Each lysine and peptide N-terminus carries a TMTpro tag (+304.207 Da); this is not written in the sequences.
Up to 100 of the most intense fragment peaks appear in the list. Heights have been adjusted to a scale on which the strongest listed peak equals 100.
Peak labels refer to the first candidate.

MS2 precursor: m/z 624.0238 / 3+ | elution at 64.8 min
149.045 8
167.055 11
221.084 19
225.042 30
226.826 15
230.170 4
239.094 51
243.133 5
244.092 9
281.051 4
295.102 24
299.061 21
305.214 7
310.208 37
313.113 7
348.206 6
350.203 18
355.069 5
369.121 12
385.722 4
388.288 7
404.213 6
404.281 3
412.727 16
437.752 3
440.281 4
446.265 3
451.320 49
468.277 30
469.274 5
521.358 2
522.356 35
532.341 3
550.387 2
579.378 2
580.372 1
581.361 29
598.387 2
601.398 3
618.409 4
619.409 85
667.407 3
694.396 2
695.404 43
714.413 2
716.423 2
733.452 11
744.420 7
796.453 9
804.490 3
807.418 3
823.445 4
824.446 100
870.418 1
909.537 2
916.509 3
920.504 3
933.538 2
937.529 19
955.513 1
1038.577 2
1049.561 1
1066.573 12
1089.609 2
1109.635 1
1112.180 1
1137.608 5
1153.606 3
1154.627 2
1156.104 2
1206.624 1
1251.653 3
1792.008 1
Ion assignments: [(451.320, "y1"), (522.356, "y2"), (619.409, "y3"), (310.208, "y3++"), (733.452, "y4"), (804.490, "y5"), (933.538, "y6"), (468.277, "b1"), (581.361, "b2"), (695.404, "b3"), (824.446, "b4"), (937.529, "b5"), (1066.573, "b6"), (1137.608, "b7"), (1251.653, "b8"), (601.398, "y3-H2O"), (716.423, "y4-NH3"), (916.509, "y6-NH3"), (807.418, "b4-NH3"), (920.504, "b5-NH3"), (440.281, "a1"), (667.407, "a3"), (796.453, "a4"), (909.537, "a5"), (1038.577, "a6"), (243.133, "int. EL"), (244.092, "int. NE"), (305.214, "intact tag")]
Best candidate: YINELQ[Deamidated]ANPAK
ID confidence: 99%
Monoisotopic mass: 1869.0493 Da; Precursor error: +0.1 ppm; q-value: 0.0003; Precursor neutral mass: 1869.050 Da; Residues whose order the peaks leave open: none

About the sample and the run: Proteins were digested with trypsin. Instrument of acquisition: Orbitrap Fusion Lumos.